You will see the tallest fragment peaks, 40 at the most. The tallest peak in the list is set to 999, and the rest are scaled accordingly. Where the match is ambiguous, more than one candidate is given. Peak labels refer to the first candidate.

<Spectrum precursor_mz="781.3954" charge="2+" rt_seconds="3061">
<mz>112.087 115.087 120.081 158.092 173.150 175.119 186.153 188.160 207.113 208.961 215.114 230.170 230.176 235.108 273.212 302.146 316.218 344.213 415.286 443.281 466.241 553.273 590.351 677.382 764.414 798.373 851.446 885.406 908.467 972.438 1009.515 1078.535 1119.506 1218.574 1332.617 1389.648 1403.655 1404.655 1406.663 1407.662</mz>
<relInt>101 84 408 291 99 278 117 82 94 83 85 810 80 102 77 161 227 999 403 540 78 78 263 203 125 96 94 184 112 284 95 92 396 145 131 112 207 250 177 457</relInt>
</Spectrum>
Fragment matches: 175.119 [y(1)+ +R]; 466.241 [y(4)+ +FSG]; 553.273 [y(5)+ +S]; 798.373 [y(8)+ +SGT]; 885.406 [y(9)+ +S]; 972.438 [y(10)+ +S]; 1119.506 [y(11)+ +F]; 1218.574 [y(12)+ +V]; 344.213 [b(1)+ +[+229.1629]-N]; 443.281 [b(2)+ +V]; 590.351 [b(3)+ +F]; 677.382 [b(4)+ +S]; 764.414 [b(5)+ +S]; 851.446 [b(6)+ +S]; 908.467 [b(7)+ +G]; 1009.515 [b(8)+ +T]; 158.092 [y(1)-NH3+]; 215.114 [y(2)-NH3+]; 302.146 [y(3)-NH3+]; 1078.535 [b(9)-H2O+]; 316.218 [a(1)+]; 415.286 [a(2)+]; 207.113 [internal FS-CO]; 235.108 [internal FS]; 112.087 [imm(R-NH3)]; 120.081 [imm(F)]; 230.170 [intact tag]
Leading candidate: [+229.1629]-NVFSSSGTSFSGR
ID confidence: confident
Competing matches: none
PTMs: a TMT 6/10/11-plex tag on the N-terminus | Formula: C64[13C]4H105N18[15N]O23 | Monoisotopic mass: 1560.7735 Da | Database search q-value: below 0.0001 | Organism: Homo sapiens | Measured neutral mass: 1560.776 Da | Stretches of unproven order: F10-G12

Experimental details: The sample was taken from Homo sapiens. Digestion of the proteins employed trypsin. MS instrument: Q Exactive HF | fragmentation: HCD.